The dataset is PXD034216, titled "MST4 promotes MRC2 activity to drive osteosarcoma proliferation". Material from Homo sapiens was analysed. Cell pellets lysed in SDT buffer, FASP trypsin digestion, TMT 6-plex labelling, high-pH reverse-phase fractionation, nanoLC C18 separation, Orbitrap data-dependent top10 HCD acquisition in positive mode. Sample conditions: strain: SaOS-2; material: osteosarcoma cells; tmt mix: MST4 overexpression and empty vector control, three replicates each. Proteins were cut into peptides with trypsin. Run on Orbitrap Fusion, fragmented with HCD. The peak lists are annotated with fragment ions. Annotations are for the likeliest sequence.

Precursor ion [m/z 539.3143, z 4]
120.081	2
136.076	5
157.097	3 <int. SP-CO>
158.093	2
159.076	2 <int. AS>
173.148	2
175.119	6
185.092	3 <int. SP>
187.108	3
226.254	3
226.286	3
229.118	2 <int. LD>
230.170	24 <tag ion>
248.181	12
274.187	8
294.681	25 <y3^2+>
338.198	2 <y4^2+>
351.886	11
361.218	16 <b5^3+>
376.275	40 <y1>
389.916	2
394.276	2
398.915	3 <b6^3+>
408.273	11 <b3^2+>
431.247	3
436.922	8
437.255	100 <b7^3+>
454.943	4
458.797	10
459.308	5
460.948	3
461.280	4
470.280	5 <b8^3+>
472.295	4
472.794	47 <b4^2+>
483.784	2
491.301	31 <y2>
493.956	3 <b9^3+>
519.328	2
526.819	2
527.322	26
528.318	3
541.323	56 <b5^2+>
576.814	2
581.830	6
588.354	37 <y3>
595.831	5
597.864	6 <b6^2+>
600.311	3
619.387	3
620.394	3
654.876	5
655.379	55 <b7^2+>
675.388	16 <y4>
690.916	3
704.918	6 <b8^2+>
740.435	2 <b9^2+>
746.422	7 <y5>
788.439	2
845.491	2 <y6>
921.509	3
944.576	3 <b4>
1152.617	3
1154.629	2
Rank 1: (+229.16)-VK(+229.16)EEHLDVASPDK(+229.16) - 99%
Mass error: -0.9 ppm
Share of listed intensity explained: 74%
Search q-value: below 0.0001
Source protein: Lethal(3)malignant brain tumor-like protein 2 (L3MBTL2, Q969R5)
Organism: Homo sapiens
Order not shown by the fragments: V1-E3